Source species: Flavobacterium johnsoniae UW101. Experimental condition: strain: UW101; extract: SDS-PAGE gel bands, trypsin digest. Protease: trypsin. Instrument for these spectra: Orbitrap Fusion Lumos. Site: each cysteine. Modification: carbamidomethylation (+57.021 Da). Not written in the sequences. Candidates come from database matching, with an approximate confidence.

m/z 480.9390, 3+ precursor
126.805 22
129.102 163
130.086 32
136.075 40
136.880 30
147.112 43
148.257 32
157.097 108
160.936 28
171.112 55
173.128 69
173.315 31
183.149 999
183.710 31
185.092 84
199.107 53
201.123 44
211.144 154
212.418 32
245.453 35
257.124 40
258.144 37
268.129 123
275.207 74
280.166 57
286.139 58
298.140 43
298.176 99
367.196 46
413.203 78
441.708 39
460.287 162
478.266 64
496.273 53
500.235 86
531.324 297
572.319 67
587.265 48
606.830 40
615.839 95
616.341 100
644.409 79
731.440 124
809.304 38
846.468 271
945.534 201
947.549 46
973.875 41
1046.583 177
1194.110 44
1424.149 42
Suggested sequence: [Delta:H(2)C(2)]-AISPTVDSIAGQKK [highly likely, 85%]
PTMs: an acetaldehyde adduct on the N-terminus
Mass error: -2.2 ppm
Backbone bonds with an ion: 11 of 13
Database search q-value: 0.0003
From protein: GldL (gldL, A5FIS9)
Location: 130-143
What each peak is: 147.112 y1, 275.207 y2, 460.287 y4, 531.324 y5, 644.409 y6, 731.440 y7, 846.468 y8, 945.534 y9, 1046.583 y10, 572.319 y11++, 615.839 y12++, 211.144 b2, 298.176 b3, 496.273 b5, 129.102 y1-H2O, 130.086 y1-NH3, 606.830 y12-H2O++, 280.166 b3-H2O, 478.266 b5-H2O, 183.149 a2, 157.097 internal SP-CO, 171.112 internal PT-CO, 173.128 internal IS-CO, 185.092 internal SP, 199.107 internal PT, 201.123 internal IS, 257.124 internal AGQ, 268.129 internal SPT-H2O, 286.139 internal SPT, 413.203 internal PTVD, 500.235 internal PTVDS, 616.341 y12++ M+1